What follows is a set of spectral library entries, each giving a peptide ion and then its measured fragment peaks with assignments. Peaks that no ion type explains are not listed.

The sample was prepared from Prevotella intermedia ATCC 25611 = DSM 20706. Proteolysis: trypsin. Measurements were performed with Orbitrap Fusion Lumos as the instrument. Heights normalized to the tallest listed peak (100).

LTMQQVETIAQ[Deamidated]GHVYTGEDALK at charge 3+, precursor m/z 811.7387
[129.102] 99 y1-H2O
[136.076] 57 imm(Y)
[147.113] 66 y1
[187.144] 94 a2
[197.128] 45 b2-H2O
[215.139] 100 b2
[260.197] 38 y2
[331.234] 30 y3
[361.153] 36 int TMQ
[388.165] 38 int MQQ
[458.227] 32 int QVET
[632.324] 44 y6
[695.334] 47 y13++
[733.373] 48 y7
[866.924] 59 y16++
[896.441] 90 y8
[916.465] 43 y17++
[971.485] 29 y18-H2O++
[971.981] 54 y18-NH3++
[980.493] 59 y18++
[995.505] 43 y9
[1036.011] 57 y19-NH3++
[1132.569] 49 y10
[1189.585] 73 y11
[1318.622] 54 y12
[1389.667] 81 y13
[1603.814] 31 y15
Est. probability: 99%